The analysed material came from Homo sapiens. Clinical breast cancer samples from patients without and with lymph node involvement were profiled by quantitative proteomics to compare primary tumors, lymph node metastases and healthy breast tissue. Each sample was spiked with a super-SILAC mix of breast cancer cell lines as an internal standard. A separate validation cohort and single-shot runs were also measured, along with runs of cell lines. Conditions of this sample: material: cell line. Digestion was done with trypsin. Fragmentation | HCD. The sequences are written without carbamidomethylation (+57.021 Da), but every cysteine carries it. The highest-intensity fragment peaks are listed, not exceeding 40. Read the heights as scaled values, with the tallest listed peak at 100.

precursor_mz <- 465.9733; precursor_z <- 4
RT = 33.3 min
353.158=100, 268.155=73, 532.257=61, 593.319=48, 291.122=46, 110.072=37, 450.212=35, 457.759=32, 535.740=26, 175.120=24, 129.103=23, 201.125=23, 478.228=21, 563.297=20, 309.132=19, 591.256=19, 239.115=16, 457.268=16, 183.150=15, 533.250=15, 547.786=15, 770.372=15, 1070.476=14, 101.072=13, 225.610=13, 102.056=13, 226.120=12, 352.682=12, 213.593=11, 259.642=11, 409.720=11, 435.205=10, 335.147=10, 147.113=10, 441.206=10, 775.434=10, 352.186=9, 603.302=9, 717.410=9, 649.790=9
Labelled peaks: 101.072: Q immonium, 102.056: E immonium, 110.072: H immonium, 129.103: y_1-H2O, 147.113: y_1, 225.610: b_4^2, 239.115: b_2, 335.147: b_3-H2O, 353.158: b_3, 435.205: y_3, 441.206: y_7-NH3^2, 450.212: b_4, 478.228: y_8^2, 532.257: y_4, 535.740: y_9^2, 563.297: b_5, 591.256: y_10-H2O^2, 649.790: y_11^2, 770.372: y_6, 1070.476: y_9
Likeliest peptide: HTNPIVEN(+0.98)GQTHPCQK (confidence 99%)
Modified residues: deamidation on N8
Calculated monoisotopic mass: 1859.8584 Da
Matched intensity: 53%
Backbone bonds with an ion: 10 of 15
Taxon: Homo sapiens
Observed mass: 1859.864 Da